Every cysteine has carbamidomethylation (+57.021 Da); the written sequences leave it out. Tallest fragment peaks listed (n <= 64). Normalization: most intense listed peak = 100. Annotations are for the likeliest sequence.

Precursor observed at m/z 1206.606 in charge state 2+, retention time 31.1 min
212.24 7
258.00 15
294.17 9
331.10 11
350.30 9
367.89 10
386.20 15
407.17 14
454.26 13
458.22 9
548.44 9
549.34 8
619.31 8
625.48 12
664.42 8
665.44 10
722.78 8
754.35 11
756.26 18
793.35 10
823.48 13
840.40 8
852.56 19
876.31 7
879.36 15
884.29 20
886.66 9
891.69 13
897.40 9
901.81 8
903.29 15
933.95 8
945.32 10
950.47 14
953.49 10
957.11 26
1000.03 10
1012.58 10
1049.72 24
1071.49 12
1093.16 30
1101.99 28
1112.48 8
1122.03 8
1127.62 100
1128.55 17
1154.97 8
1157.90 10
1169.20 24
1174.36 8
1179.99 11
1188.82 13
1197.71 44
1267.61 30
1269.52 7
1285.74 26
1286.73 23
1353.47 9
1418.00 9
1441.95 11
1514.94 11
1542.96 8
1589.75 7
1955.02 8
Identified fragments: 331.10: y3 +SPK, 619.31: y6 +SSN, 876.31: y9 +GVT, 1127.62: y12 +PPG, 1441.95: y15 +GKE, 1542.96: y16 +T, 950.47: y19²⁺ +EQV, 1049.72: y22²⁺ +AGA, 1093.16: y23²⁺ +S, 386.20: b4, 1285.74: b13, 1012.58: y11-H2O, 625.48: b7-H2O, 754.35: b8-NH3, 852.56: b9-H2O, 953.49: b10-H2O, 1267.61: b13-H2O, 1197.71: precursor-H2O²⁺, 1128.55: y12 isotope, 1286.73: b13 isotope
Peptide: LNSAGAEQVTGKEPPGGVTSSNSPK
Certainty: 90%
Chemical formula: C100H166N30O39; Monoisotopic mass: 2411.1928 Da; Explained intensity: 46%; Bond coverage: 10 of 24; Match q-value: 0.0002

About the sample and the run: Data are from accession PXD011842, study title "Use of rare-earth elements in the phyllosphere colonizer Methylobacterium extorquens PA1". Derived from Methylorubrum extorquens PA1. Proteins were subjected to digestion with trypsin. The peptide ions were fragmented by HCD; the mass spectrometer was Orbitrap Fusion. Low-resolution MS/MS; allow 0.5 m/z on fragment masses.